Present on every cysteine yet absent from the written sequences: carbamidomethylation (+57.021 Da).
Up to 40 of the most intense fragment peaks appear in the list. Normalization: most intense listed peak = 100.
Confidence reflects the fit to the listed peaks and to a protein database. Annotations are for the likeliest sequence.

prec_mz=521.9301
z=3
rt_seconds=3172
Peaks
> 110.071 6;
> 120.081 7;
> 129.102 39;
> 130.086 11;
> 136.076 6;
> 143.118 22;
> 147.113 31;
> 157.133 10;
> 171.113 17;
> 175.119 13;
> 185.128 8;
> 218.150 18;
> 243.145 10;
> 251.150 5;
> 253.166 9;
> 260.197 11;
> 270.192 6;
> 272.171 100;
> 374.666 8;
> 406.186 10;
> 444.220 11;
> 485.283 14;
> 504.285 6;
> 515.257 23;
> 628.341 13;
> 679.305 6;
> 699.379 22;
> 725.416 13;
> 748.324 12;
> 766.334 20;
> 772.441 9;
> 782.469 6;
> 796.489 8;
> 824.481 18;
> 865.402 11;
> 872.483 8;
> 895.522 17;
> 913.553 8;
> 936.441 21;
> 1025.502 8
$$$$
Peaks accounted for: imm(Y) at 136.076 | internal VA-CO at 143.118 | internal AL-CO at 157.133 | internal VA at 171.113 | y1 at 175.119 | internal AL at 185.128 | y2 at 272.171 | b7-H2O^2 at 374.666 | y4 at 444.220 | y5 at 515.257 | y6 at 628.341 | b6 at 679.305 | y7 at 699.379 | b7-H2O at 748.324 | b7 at 766.334 | b8 at 865.402 | b9 at 936.441
Call: KSDYANSVALAGDPR, probability 0.99
Mods: none
Elemental formula: C66H106N20O24
Share of listed intensity explained: 54%
Bond coverage: 8 of 14
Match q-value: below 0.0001
Observed mass: 1562.768 Da
Order not shown by the fragments: K1-N6, G12-D13

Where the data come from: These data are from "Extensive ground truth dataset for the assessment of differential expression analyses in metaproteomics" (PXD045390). Enzyme used for proteolysis: trypsin. MS/MS on Orbitrap Exploris 480, fragmentation by HCD.